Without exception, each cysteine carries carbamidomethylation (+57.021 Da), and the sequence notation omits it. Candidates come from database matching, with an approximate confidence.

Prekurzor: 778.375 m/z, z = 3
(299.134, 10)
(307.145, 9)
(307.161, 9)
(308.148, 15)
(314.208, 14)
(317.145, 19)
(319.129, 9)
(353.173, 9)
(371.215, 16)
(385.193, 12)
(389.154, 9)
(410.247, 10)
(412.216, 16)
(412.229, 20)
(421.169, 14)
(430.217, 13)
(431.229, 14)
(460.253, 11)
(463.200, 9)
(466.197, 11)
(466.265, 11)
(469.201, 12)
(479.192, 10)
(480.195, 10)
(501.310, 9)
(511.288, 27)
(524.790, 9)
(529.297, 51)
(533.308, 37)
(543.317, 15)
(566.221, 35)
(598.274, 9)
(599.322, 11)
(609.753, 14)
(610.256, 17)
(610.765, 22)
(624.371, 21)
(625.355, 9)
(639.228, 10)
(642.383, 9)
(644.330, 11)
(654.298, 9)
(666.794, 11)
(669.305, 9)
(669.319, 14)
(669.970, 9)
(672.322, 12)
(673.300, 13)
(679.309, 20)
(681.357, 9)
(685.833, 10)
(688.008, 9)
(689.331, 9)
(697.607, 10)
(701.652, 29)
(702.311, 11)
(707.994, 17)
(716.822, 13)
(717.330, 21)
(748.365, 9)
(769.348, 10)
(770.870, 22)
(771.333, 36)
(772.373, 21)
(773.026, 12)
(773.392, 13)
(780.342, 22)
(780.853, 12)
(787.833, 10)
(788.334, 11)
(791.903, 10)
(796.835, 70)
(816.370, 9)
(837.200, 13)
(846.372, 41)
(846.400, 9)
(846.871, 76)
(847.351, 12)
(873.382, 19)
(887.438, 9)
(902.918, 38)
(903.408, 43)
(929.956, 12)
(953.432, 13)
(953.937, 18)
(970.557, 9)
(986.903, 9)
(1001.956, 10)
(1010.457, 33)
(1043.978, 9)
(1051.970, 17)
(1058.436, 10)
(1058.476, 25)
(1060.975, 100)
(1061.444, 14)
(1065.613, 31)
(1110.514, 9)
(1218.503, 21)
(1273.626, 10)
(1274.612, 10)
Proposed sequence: IVTNTIICTICGGAGHVSGDCK
How sure: highly likely
Other possibilities: n/a
Modified residues: only the fixed ones; Molecular formula: C95H161N29O33S3; Matched intensity: 35%; Precursor neutral mass: 2332.103 Da; Stretches of unproven order: I7-V17, G19-D20, C21-K22
Peak identities: internal TNT-H2O (299.134), y2 (307.145), b3 (314.208), internal TNT (317.145), b4-H2O (410.247), y4 (479.192), b5-H2O (511.288), b5 (529.297), y5 (566.221), b6-H2O (624.371), b6-NH3 (625.355), b6 (642.383), precursor-H2O+++ (772.373), y16++ (846.372), y16++ iso1 (846.871), y17++ (902.918), y18++ (953.432), y18++ iso1 (953.937), y19-NH3++ (1001.956), y19++ (1010.457), y20-H2O++ (1051.970), y20++ (1060.975), y21++ (1110.514)

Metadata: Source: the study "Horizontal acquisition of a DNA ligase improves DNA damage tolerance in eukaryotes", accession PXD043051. Sample organism: Adineta vaga. Soluble protein extraction by Dounce lysis, dialysis, FASP tryptic digestion, nanoUHPLC (C18 25 cm) on timsTOF Pro (Bruker) nanoLC-MS/MS. The sample: material: whole animal soluble protein extract. Digestion protease: trypsin. The instrument in this experiment was timsTOF Pro.